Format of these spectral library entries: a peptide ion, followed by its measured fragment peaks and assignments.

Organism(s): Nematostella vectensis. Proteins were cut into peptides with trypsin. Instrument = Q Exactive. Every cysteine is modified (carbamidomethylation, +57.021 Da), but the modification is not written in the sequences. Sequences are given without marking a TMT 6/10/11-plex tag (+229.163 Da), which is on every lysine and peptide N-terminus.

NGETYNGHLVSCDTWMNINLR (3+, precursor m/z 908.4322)
101.115 2
110.071 100 imm H
136.075 8 imm Y
140.047 5
158.092 2 y1-NH3+
167.092 11 GH-CO internal
175.118 12 y1+
176.159 2
185.164 2
195.087 4 GH internal
223.154 3 HL-CO internal
228.133 2 NI internal
230.169 11 intact tag
251.149 4 HL internal
264.108 2
278.112 2 YN internal
281.135 2
288.202 3 y2+
307.104 2
308.171 2 GHL internal
344.211 4 b1+
376.274 3
385.218 2 y3-NH3+
401.233 2 b2+
402.244 4 y3+
473.326 2
515.329 2 y4+
528.754 5
530.277 8 b3+
542.751 2 b8-H2O++
613.310 2 b4-H2O+
629.370 4 y5+
631.322 10 b4+
760.410 6 y6+
766.392 3 a5+
776.375 3 b5-H2O+
794.385 10 b5+
811.407 2
880.416 2
937.454 2 a7+
946.490 5 y7+
964.445 2
965.449 57 b7+
1039.476 3
1047.536 15 y8+
1057.487 24
1074.513 43 a8+
1085.485 5 b8-NH3+
1102.507 43 b8+
1162.562 5 y9+
1187.597 5 a9+
1197.580 2 b9-H2O+
1215.590 13 b9+
1314.660 4 b10+
1322.593 6 y10+
1391.613 2 y11-H2O+
1409.624 22 y11+
1490.681 2 y12-H2O+
1508.693 15 y12+
1621.776 6 y13+
1676.744 2 b13+
1717.984 2
1760.785 2
1816.014 6
Confidence in the match: 99%

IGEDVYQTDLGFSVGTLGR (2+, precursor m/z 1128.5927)
101.071 4 imm Q
102.055 4 imm E
110.071 11
112.087 6 imm R-NH3
120.081 12 imm F
133.041 5
136.075 11 imm Y
138.054 4
140.046 35
150.055 4
158.092 6 y1-NH3+
158.136 4
164.047 6
168.065 11
175.118 22 y1+
176.159 20
187.107 6 SV internal
188.159 12
204.086 5
215.113 4 y2-NH3+
230.169 100 intact tag
232.140 5 y2+
248.180 4
266.078 4
284.088 5
307.104 12
315.258 21 a1+
325.115 7
341.180 5
343.253 24 b1+
358.227 4
376.275 18
400.275 6 b2+
501.322 7 a3+
503.293 8 y5+
529.317 12 b3+
572.361 4
602.363 4 y6+
644.343 66 b4+
689.393 4 y7+
709.381 4
743.410 17 b5+
878.477 5 a6+
893.480 7 y9+
906.473 10 b6+
1006.565 36 y10+
1034.534 8 b7+
1097.056 4
1222.633 5 y12+
1250.607 17 b9+
1350.700 5 y13+
1363.696 5 b10+
1513.759 7 y14+
1568.788 4
1612.814 7 y15+
1613.832 22
1728.857 6
1914.922 18
2027.999 4
2082.009 5
2099.041 7
2100.039 26
2213.144 10
2239.156 21
Confidence in the match: 99%

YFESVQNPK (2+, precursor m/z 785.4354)
110.071 9
120.081 3 imm F
136.075 3 imm Y
138.054 6
140.047 34
158.135 3
164.046 5
168.065 8
175.118 6
176.159 14
186.075 3
188.159 10
230.169 100 intact tag
248.180 9
266.078 8
284.088 3
289.094 3
307.104 6
316.198 4
325.114 4
351.198 4
365.237 14 a1+
369.208 9
376.274 20 y1+
386.259 4
390.199 14
393.232 28 b1+
447.310 3
461.272 4
473.327 84 y2+
489.267 10
512.305 4 a2+
540.300 12 b2+
554.276 6
563.301 3
570.340 4 y3-NH3+
587.369 14 y3+
641.346 7 a3+
669.342 23 b3+
698.399 6 y4-NH3+
715.427 12 y4+
738.365 5 b4-H2O+
753.437 3
756.373 25 b4+
776.429 4 parent-H2O++
776.924 10 parent-NH3++
814.495 5 y5+
827.448 9 a5+
837.430 5 b5-H2O+
855.441 17 b5+
872.468 4
901.526 10 y6+
955.504 4 a6+
983.498 23 b6+
1002.535 4
1030.568 7 y7+
1069.550 3 a7+
1097.541 25 b7+
1132.728 7
1177.638 11 y8+
1340.701 5
1394.721 5
1411.735 8
1412.736 24
Confidence in the match: 99%

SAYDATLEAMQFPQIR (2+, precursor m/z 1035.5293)
101.071 8 imm Q
110.071 38
115.086 8
120.080 17 imm F
133.042 7
136.075 10 imm Y
140.046 17
158.092 7 y1-NH3+
175.119 47 y1+
176.159 22
188.159 15
226.118 36 PQ internal
230.169 100 intact tag
289.206 13 a1+
317.201 42 b1+
339.201 7 PQI internal
344.212 7
360.243 15 a2+
376.274 29
388.238 38 b2+
412.180 8
447.311 8
467.245 9
496.286 26 y4-NH3+
513.312 26 y4+
523.306 12 a3+
523.343 19
534.286 21
540.772 7
551.301 18 b3+
576.290 9
638.367 11
643.353 9 y5-NH3+
660.381 11 y5+
666.327 91 b4+
737.363 21 b5+
753.395 15
820.401 7 b6-H2O+
838.411 25 b6+
919.478 11 y7+
922.458 8
939.474 18
951.493 15 b7+
990.514 34 y8+
1076.534 14
1080.537 25 b8+
1119.556 16 y9+
1151.574 20 b9+
1232.643 15 y10+
1282.613 12 b10+
1296.582 10
1333.689 17 y11+
1404.723 64 y12+
1410.671 16 b11+
1519.749 21 y13+
1557.741 9 b12+
1682.812 17 y14+
1753.854 14 y15+
1840.881 12
1894.908 9
1911.926 16
1912.916 54
2026.021 7
2052.041 17
Confidence in the match: 99%